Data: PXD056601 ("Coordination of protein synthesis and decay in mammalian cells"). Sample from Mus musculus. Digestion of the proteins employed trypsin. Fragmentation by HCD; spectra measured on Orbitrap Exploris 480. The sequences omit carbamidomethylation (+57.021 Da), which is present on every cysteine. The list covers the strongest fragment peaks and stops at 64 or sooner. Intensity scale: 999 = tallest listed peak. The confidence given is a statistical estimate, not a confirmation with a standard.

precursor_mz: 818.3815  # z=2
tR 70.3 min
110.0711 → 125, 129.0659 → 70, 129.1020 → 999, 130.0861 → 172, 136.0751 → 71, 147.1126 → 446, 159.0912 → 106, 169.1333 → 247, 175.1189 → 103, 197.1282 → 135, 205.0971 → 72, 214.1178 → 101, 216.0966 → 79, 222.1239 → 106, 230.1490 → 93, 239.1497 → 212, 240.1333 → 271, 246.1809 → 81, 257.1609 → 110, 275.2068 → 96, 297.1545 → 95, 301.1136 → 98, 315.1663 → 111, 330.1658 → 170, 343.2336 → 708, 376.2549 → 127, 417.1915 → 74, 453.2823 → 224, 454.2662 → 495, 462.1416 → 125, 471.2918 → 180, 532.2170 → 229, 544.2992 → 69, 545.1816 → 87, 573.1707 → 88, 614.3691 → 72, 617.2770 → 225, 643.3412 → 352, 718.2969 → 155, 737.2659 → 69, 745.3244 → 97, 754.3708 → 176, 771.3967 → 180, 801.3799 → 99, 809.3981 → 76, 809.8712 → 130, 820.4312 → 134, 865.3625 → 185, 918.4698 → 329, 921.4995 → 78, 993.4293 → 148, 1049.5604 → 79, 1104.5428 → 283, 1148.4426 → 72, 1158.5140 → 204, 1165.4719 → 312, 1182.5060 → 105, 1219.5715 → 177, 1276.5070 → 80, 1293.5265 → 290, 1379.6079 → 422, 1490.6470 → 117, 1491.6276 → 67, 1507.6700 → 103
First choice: KQCDWFQGDQPVK
Confidence: 99%
Modifications: only the fixed ones; Chemical formula: C72H106N20O22S; Explained intensity: 75%; Cleavages seen: 11 of 12; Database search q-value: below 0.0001; Protein's organism: Mus musculus; Order not shown by the fragments: G8-D9
Fragment matches: y1-H2O 129.1020 | y1-NH3 130.0861 | y1 147.1126 | immonium W 159.0912 | PV-CO internal 169.1333 | PV internal 197.1282 | b2-H2O 239.1497 | b2-NH3 240.1333 | y2 246.1809 | b2 257.1609 | QGD internal 301.1136 | y3 343.2336 | b3 417.1915 | y4-H2O 453.2823 | y4-NH3 454.2662 | CDW internal 462.1416 | y4 471.2918 | b4 532.2170 | y6 643.3412 | b5 718.2969 | b12 2+ 745.3244 | y7-NH3 754.3708 | y7 771.3967 | p-NH3 2+ 809.8712 | b6 865.3625 | y8 918.4698 | b7 993.4293 | y9 1104.5428 | b9-NH3 1148.4426 | b9 1165.4719 | y10 1219.5715 | b10-NH3 1276.5070 | b10 1293.5265 | y11 1379.6079 | y12-NH3 1490.6470 | y12 1507.6700